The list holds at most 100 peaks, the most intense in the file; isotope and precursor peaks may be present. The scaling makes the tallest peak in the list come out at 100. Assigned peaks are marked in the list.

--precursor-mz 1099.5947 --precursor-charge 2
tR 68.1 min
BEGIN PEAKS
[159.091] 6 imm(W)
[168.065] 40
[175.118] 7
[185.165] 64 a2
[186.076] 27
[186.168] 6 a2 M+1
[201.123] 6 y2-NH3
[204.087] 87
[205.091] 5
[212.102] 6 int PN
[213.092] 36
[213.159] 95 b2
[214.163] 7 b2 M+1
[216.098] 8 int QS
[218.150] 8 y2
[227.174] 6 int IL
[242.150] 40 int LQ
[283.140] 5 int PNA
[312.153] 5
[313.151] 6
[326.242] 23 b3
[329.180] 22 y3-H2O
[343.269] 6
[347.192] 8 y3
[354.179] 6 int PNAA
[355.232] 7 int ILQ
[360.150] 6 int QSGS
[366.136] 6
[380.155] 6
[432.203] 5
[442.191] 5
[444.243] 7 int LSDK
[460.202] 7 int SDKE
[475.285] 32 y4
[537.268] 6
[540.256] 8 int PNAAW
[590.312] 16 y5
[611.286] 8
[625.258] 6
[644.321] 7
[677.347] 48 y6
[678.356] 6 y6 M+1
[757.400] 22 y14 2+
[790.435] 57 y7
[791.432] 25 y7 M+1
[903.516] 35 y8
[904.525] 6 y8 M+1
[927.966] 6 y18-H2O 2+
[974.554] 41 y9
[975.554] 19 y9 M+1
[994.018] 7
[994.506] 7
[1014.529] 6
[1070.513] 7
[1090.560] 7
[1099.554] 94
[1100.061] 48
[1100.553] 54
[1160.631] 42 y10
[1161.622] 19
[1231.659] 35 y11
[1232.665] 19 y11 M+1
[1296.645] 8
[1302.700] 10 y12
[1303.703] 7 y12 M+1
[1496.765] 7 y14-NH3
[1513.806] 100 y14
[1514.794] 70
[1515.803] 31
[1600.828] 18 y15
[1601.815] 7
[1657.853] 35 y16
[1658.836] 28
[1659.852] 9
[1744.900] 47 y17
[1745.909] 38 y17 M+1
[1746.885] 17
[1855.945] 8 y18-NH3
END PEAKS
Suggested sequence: VILQSGSPNAAWAILSDKEAK, confident, 99%
Molecular formula: C98H160N26O31
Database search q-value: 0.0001
Protein match: Carboxylic ester hydrolase (DPMN_140270, A0A9D4G7A5)
Protein positions: 254-274
Neutral mass: 2197.175 Da
Order taken from the database: V1-I2, P8-N9, A20-K21

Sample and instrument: The sample comes from Dreissena polymorpha. Peptides were generated by digestion with trypsin. The instrument was Q Exactive HF.